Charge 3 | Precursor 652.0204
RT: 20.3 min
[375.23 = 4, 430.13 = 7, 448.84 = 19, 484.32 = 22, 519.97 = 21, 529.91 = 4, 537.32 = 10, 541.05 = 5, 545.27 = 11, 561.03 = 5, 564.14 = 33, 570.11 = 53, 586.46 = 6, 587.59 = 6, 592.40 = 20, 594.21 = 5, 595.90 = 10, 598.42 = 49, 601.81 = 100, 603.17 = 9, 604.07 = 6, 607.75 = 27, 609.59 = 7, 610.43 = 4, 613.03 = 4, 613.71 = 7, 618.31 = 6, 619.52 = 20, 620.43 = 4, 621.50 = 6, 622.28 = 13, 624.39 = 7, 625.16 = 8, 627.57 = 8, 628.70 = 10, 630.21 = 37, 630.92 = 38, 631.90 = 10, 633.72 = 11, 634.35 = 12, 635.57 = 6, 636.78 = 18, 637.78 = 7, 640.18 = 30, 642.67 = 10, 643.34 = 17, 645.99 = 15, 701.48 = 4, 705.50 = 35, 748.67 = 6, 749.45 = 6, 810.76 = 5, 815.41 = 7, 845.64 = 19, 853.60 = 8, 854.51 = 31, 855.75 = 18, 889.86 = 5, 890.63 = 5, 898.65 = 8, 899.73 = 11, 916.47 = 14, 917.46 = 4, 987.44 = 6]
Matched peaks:
m/z 545.27: y5+
m/z 701.48: y6+
m/z 815.41: y7+
m/z 916.47: y8+
m/z 987.44: y9+
m/z 529.91: y10++
m/z 603.17: y11++
m/z 537.32: b3+
m/z 749.45: b5+
m/z 448.84: b6++
m/z 484.32: b7++
m/z 519.97: b8++
m/z 627.57: b10++
m/z 705.50: b11++
m/z 854.51: b14++
m/z 845.64: b14-H2O++
m/z 570.11: b14+++ or b9++
m/z 917.46: y8+ isotope
Best candidate: (tmt)-AHVIVM(ox)AATNRPNSID [0.99]
Modified residues: a TMT 6/10/11-plex tag on the N-terminus and oxidation on M6
Chemical formula: C80[13C]4H141N24[15N]O26S
Precursor error: +4.5 ppm
Matched intensity: 30%
Cleavages seen: 9 of 15
Protein: Transitional endoplasmic reticulum ATPase (VCP, P55072)
Residues: 339-354
Measured neutral mass: 1953.039 Da
Peptide ends: one end was not made by the enzyme

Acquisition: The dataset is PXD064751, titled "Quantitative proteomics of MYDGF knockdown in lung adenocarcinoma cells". Sample origin: Homo sapiens. The study examines which biological processes MYDGF regulates in lung cells, following its identification as a candidate regulator in EGFR wild-type lung adenocarcinoma. Cells from a normal lung fibroblast line, an EGFR wild-type and an EGFR-mutant adenocarcinoma line were treated with control or MYDGF siRNA and compared by TMT 6-plex proteomics. All six runs are strong cation exchange fractions of one pooled TMT mix. Digestion enzyme: trypsin. MS instrument: Orbitrap Fusion Lumos | fragmentation: CID. MS2 resolution: low (0.5 m/z tolerance).